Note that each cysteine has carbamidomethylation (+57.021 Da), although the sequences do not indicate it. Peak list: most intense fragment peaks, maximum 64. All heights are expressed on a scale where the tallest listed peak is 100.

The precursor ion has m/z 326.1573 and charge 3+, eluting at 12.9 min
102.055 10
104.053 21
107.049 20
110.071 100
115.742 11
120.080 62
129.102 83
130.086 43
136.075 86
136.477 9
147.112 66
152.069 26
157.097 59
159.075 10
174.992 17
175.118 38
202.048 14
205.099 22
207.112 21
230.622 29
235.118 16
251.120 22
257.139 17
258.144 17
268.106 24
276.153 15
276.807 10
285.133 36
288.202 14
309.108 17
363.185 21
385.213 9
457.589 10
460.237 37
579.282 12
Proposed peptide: TMFHPSEK (confidence 0.98)
Modified residues: none
Calculated monoisotopic mass: 975.4484 Da
Precursor error: +1.7 ppm
Explained intensity: 59%
Bonds covered: 4 of 7
Protein: tRNA (32-2'-O)-methyltransferase regulator THADA (THADA, Q6YHU6)
Species: Homo sapiens
Observed mass: 975.450 Da
Residues the ladder does not order: T1-H4
Fragment matches: 147.112 (y1); 276.153 (y2); 363.185 (y3); 460.237 (y4); 230.622 (y4²⁺); 129.102 (y1-H2O); 130.086 (y1-NH3); 258.144 (y2-H2O); 579.282 (y5-H2O); 205.099 (a2); 235.118 (int HP); 257.139 (int FH-CO); 285.133 (int FH); 102.055 (imm E); 104.053 (imm M); 110.071 (imm H); 120.080 (imm F)

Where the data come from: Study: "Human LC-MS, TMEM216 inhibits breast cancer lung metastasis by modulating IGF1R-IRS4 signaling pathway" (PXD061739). The sample is from Homo sapiens. Recorded for this sample: strain: 293FT; material: cells; genotype: Flag-TMEM216 expression; treatment: Flag pull-down, bait TMEM216; extract: anti-Flag affinity eluate, SDS-PAGE gel band. The protein sample was treated with trypsin for digestion. How were the spectra acquired? On Q Exactive, using HCD.